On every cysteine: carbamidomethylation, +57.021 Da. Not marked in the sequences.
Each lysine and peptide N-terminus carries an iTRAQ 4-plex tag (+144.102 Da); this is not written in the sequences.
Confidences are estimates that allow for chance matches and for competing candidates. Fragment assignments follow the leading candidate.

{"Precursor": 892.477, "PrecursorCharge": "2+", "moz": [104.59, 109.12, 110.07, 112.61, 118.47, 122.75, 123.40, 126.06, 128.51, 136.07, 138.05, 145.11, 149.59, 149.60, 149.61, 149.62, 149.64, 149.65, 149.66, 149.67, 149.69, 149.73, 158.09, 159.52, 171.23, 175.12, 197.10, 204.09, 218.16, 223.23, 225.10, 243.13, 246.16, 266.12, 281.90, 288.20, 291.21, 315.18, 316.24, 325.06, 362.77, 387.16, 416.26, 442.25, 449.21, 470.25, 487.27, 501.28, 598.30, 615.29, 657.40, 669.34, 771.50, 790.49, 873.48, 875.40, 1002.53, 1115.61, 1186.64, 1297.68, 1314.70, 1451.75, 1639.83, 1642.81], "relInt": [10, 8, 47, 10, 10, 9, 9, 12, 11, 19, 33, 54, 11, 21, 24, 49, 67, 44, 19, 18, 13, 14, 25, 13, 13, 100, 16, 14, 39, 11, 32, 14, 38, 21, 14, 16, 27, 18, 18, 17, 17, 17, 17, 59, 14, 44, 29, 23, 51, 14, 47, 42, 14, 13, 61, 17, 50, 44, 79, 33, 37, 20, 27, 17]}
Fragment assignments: {"H immonium": 110.07, "whole tag": 145.11, "y1-NH3": 158.09, "y1": 175.12, "int SH-CO": 197.10, "a1": 218.16, "int SH": 225.10, "int LE": 243.13, "b1": 246.16, "int HQ": 266.12, "y2": 288.20, "b2-H2O": 315.18, "y3": 416.26, "a3": 442.25, "b3": 470.25, "b4": 598.30, "y5": 657.40, "b5": 669.34, "y7": 873.48, "y8": 1002.53, "y9": 1115.61, "y10": 1186.64, "y11-NH3": 1297.68, "y11": 1314.70, "y12": 1451.75}
Peptide call: TSHQALESELQQLR - near certain
Modified residues: only the fixed ones
Formula: C72[13C]3H126N23[15N]O26
Monoisotopic mass: 1782.9346 Da
Matched intensity: 58%
Bond coverage: 11 of 13
Organism: Mus musculus

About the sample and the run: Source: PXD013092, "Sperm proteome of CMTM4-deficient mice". The biological source of the sample is Mus musculus. The sample: material: sperm; itraq mix: Cmtm4 knockout and wild type. The peptides come from proteins digested with trypsin. Recorded on Q Exactive.